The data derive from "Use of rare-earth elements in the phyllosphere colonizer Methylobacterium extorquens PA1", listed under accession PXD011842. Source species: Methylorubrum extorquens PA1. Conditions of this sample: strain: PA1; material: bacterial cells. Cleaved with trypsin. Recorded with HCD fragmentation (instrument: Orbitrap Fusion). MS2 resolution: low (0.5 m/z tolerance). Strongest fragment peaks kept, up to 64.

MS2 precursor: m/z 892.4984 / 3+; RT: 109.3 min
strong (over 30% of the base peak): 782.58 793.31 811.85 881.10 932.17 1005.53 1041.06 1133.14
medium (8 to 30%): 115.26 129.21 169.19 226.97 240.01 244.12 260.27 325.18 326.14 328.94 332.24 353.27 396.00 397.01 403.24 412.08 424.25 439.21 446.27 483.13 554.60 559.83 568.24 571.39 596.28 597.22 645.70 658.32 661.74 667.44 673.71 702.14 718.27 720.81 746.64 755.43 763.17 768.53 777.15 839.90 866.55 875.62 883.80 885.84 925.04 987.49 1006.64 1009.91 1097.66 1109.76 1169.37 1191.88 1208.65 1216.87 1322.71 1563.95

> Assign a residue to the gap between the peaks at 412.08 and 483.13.
The residue mass of alanine (A) is 71.04, which matches the gap of 71.05.

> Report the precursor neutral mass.
2674.473 Da, which is the difference m/z − 1.00728 multiplied by 3.

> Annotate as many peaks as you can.
115.26 = b2+; 129.21 = y1-H2O+; 244.12 = b3+; 260.27 = y2+; 412.08 = b5+; 446.27 = y4+; 483.13 = b6+; 596.28 = b7+; 667.44 = b8+; 755.43 = y7-NH3+ or y21+++; 782.58 = y14++; 811.85 = y23+++; 839.90 = y15++; 1005.53 = y18++; 1041.06 = y19++; 1109.76 = y10+; 1133.14 = y21++; 1208.65 = y11+ or b24++; 1216.87 = y23++; 1563.95 = y14+

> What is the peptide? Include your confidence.
GGEPAALAFIANLELVSHLVNIGEIK (0.99)

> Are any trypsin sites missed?
None present.

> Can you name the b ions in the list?
b2, b3, b5, b6, b7 and b8.

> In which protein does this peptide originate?
Aminotransferase class I/II-fold pyridoxal phosphate-dependent enzyme (KEC54_17430, A0AAX3W9V1), residues 353 to 378; the same sequence is also encoded elsewhere (other genes: 2).

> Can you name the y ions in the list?
y2, y4, y10, y14, y15, y18, y19, y21 and y23.